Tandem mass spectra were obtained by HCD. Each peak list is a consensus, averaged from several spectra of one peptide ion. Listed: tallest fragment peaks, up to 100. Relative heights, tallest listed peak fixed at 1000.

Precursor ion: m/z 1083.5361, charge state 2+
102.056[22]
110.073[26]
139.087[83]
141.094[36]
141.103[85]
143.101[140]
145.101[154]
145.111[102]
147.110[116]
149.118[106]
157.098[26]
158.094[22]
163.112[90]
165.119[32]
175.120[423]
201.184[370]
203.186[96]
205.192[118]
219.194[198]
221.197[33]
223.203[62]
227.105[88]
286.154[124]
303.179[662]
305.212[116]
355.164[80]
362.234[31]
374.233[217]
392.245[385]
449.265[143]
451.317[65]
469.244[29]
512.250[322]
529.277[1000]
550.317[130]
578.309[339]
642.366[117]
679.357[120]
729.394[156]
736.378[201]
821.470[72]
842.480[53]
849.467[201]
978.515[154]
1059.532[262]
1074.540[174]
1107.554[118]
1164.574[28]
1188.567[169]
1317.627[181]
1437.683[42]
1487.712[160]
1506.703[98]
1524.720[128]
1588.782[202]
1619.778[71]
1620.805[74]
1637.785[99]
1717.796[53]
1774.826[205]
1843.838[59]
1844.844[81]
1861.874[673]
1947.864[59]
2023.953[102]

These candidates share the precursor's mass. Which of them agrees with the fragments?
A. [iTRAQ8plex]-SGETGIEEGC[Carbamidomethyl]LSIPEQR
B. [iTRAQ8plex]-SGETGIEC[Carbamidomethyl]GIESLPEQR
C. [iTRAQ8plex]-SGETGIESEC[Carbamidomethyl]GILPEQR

The peptide is [iTRAQ8plex]-SGETGIEEGC[Carbamidomethyl]LSIPEQR (A).

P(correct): 0.99
Labelled peaks: y4 = 529.277 | y2 = 303.179 | y1 = 175.120 | b1 = 392.245 | b3 = 578.309 | y4-NH3 = 512.250 | y9 = 1059.532 | y16 = 1774.826 | y14 = 1588.782 | b5 = 736.378 | b6 = 849.467 | y11 = 1317.627 | precursor-H2O(2+) = 1074.540 | y10 = 1188.567 | y13 = 1487.712 | y6 = 729.394 | b7 = 978.515 | b2 = 449.265 | a3 = 550.317 | b12 = 1524.720 | y2-NH3 = 286.154 | b4 = 679.357 | b8 = 1107.554 | y5 = 642.366 | tag ion = 305.212 | b13 = 1637.785 | b12-H2O = 1506.703 | int(PE) = 227.105 | int(PEQ) = 355.164 | b13-H2O M+1 = 1620.805 | a6 = 821.470 | b13-H2O = 1619.778 | y15 = 1717.796 | y7 = 842.480 | b11 = 1437.683 | b9 = 1164.574 | immonium E = 102.056 | y1-NH3 = 158.094